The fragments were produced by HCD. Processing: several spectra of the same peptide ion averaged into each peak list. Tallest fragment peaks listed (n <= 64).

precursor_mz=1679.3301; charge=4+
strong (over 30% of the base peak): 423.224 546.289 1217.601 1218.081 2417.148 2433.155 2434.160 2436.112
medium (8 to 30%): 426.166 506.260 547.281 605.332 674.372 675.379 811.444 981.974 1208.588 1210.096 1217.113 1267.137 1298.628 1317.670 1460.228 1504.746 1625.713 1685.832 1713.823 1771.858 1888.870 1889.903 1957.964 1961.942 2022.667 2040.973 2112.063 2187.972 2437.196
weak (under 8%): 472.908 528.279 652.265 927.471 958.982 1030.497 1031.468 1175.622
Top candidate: DYFPEPVTVSWNSGALTSGVHTFPAVLQSSGLYSLSSVVTVPSSSLGTQ[Deamidated]TYIC[Carbamidomethyl]NVNHKPSNTK
Estimated confidence: 0.45
Other contenders: DYFPEPVTVSWNSGALTSGVHTFPAVLQSSGLYSLSSVVTVPSSSLGTQTYIC[Carbamidomethyl]NVN[Deamidated]HKPSNTK (0.05); DYFPEPVTVSWNSGALTSGVHTFPAVLQSSGLYSLSSVVTVPSSSLGTQTYIC[Carbamidomethyl]N[Deamidated]VNHKPSNTK (0.05); none of these (0.45)
The doubt is over which residue is modified.
Fragment matches for the leading candidate:
* 423.22 = int PEPV
* 426.17 = b(3)
* 528.28 = y(5)-H2O
* 546.29 = y(5)
* 652.27 = b(5)
* 674.37 = y(6)
* 811.44 = y(7)
* 981.97 = y(17)^2
* 1030.50 = b(9)-H2O
* 1208.59 = y(22)-H2O^2
* 1217.60 = y(22)^2
* 1267.14 = y(23)^2
* 1298.63 = y(11)
* 1317.67 = y(24)^2
* 1460.23 = y(27)^2
* 1888.87 = y(16)-NH3
* 1889.90 = b(36)-NH3^2
* 2040.97 = b(39)^2
* 2417.15 = y(22)-NH3
* 2434.16 = y(22)